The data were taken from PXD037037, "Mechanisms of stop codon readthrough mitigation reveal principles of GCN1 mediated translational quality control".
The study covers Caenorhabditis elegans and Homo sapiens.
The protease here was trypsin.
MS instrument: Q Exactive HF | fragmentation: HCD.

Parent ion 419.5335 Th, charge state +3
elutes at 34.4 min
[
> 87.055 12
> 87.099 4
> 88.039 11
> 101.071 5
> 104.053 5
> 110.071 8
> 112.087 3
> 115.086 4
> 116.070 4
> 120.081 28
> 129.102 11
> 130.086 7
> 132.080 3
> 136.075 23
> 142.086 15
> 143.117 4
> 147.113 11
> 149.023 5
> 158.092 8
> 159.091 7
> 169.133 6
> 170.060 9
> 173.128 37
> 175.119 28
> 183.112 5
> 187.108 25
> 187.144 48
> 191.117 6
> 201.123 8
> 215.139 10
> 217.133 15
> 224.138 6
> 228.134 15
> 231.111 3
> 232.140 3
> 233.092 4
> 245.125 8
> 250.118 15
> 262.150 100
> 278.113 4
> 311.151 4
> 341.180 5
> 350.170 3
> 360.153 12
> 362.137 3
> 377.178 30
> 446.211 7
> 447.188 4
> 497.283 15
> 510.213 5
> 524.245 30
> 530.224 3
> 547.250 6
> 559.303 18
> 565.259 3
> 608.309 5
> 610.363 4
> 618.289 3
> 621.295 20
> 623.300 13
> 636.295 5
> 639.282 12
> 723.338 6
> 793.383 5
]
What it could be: {"NYK[Carboxymethyl]TAPFDSR": "75%"}
Neutral mass: 1255.579 Da
Assigned peaks: y1 = 175.119 | y2 = 262.150 | y3 = 377.178 | y4 = 524.245 | y5 = 621.295 | y5^2 = 311.151 | y7 = 793.383 | b2 = 278.113 | b4 = 565.259 | b5 = 636.295 | y1-NH3 = 158.092 | y2-NH3 = 245.125 | y3-NH3 = 360.153 | b3-NH3 = 447.188 | b4-H2O = 547.250 | b5-H2O = 618.289 | a1 = 87.055 | a2 = 250.118 | int. YK[Carboxymethyl] = 350.170 | Imm-D = 88.039 | Imm-R-NH3 = 112.087 | Imm-F = 120.081 | Imm-Y = 136.075